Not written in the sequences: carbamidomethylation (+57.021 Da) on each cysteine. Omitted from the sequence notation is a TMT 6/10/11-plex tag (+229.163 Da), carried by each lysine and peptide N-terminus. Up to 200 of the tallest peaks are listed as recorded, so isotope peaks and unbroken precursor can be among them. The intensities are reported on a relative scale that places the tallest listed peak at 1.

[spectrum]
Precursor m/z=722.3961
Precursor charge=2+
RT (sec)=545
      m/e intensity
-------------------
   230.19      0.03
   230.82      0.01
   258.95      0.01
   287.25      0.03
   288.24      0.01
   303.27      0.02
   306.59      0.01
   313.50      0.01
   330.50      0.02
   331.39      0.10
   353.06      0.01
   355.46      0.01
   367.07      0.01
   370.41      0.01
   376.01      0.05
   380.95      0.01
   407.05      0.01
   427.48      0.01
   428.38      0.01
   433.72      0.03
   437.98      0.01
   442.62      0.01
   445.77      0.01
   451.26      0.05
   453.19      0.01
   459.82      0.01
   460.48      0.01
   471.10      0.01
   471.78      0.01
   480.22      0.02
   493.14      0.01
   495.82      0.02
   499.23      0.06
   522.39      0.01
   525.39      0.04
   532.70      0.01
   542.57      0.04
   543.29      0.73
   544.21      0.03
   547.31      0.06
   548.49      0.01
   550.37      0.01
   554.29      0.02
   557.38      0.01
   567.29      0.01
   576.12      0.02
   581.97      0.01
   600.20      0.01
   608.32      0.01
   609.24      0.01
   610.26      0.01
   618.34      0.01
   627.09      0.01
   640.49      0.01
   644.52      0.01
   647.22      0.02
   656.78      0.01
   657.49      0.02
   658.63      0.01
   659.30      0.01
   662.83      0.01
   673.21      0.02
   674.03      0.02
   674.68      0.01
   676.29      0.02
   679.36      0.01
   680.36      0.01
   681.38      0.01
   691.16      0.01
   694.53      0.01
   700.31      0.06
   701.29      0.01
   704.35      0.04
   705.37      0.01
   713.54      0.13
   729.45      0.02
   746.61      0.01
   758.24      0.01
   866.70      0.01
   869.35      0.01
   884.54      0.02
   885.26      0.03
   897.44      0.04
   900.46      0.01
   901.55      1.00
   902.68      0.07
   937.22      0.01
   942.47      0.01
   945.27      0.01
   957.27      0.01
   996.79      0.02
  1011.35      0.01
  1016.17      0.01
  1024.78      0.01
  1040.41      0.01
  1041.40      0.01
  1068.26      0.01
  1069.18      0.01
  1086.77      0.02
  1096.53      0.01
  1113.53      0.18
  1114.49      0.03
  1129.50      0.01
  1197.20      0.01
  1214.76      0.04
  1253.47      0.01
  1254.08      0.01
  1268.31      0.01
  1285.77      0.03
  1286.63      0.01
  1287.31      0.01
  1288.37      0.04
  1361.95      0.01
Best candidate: TPDPQENGK, 0.99
Modifications: only the fixed ones; Chemical formula: C56[13C]8H104N14[15N]2O21; Theoretical neutral mass: 1442.7771 Da; Share of listed intensity explained: 66%; Backbone bonds with an ion: 3 of 8; From protein: Trafficking protein, kinesin binding 2 (Trak2, Q6P9N8); Taxon: Mus musculus; Neutral mass: 1442.778 Da; Residues whose order the peaks leave open: P2-D3, P4-E6, N7-K9
Fragment annotation:
- y3 +NGK, 547.31
- y6 +PQE, 901.55
- y6²⁺, 451.26
- y8 +PD, 1113.53
- b1 +T, 331.39
- b3 +PD, 543.29
- b6 +PQE, 897.44
- b3-H2O, 525.39
- a1, 303.27
- precursor-H2O²⁺, 713.54
- b3 M+1, 544.21
- y3 M+1, 548.49
- y6 M+1, 902.68
- y8 M+1, 1114.49

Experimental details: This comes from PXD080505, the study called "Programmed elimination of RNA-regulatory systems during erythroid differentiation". The study's record names Homo sapiens and Mus musculus. Experimental condition: material: sorted blood reticulocytes; method: TMT multiplexed, SPS-MS3 with FAIMS; fraction: BPRP fraction 08. Peptides were produced with trypsin as the protease. Fragmented using CID. The fragment scans are low resolution (about ±0.5 m/z).